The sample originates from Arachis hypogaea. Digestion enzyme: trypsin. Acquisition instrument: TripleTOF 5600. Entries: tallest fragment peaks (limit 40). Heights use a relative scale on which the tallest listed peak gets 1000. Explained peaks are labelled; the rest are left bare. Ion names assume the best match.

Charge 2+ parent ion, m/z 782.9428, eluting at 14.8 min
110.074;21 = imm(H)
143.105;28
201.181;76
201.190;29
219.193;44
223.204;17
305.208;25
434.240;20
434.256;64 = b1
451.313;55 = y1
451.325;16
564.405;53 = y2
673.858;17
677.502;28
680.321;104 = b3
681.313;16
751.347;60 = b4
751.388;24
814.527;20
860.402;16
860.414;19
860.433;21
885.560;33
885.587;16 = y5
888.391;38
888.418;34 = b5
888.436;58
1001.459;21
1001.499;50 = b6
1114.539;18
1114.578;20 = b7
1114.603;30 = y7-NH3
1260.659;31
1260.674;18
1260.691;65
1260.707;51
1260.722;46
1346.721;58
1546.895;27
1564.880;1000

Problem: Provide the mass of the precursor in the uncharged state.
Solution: 1563.871 Da = 2 × (m/z − 1.00728).

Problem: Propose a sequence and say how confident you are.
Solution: [iTRAQ8plex]-EMDAHLLK[iTRAQ8plex], 99%

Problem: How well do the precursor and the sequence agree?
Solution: m/z calculated: 782.9525. Resulting error: -12.4 ppm.

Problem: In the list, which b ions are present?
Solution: b1, b3, b4, b5, b6 and b7.

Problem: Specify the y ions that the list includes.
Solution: y1, y2 and y5.